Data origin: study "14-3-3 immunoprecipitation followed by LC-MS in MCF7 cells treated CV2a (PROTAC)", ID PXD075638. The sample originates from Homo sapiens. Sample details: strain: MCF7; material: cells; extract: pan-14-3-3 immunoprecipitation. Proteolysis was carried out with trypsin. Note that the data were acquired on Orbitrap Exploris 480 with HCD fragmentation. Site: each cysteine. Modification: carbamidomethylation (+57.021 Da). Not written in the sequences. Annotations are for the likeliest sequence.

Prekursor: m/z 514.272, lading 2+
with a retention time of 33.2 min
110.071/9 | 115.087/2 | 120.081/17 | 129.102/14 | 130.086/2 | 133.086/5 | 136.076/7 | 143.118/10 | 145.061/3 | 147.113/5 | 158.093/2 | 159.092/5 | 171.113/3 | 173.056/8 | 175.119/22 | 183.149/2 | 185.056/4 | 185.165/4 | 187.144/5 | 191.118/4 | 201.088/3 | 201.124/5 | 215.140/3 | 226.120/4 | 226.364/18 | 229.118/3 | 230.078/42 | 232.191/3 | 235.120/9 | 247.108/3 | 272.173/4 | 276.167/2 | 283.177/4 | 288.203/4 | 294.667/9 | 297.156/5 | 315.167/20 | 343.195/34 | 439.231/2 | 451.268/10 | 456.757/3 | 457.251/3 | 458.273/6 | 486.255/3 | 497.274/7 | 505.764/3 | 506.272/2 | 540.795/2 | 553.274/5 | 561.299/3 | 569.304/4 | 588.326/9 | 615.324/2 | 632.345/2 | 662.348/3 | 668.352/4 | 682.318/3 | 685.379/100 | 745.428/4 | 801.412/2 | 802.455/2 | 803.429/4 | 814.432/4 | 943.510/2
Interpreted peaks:
- y1 +R, 175.119
- y2 +L, 288.203
- y3 +Y, 451.268
- y4 +H, 588.326
- y4^2, 294.667
- y5 +P, 685.379
- y5^2, 343.195
- y8^2 +GGI, 456.757
- b2 +N(deam)G, 173.056
- b3 +G, 230.078
- y1-17, 158.093
- y5-17, 668.352
- a2, 145.061
- GI-28 internal, 143.118
- GI internal, 171.113
- PH internal, 235.120
- H immonium, 110.071
- Y immonium, 136.076
Likeliest peptide: N(deam)GGIPHYLR
ID confidence: confident
Chemical formula: C46H70N14O13 | Calculated monoisotopic mass: 1026.5247 Da | Matched intensity: 57% | Backbone bonds with an ion: 8 of 8 | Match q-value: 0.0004 | From protein: CLIP-associating protein 1 (CLASP1, Q7Z460) | Position in protein: 844-852 | Observed mass: 1026.529 Da | Stretches of unproven order: none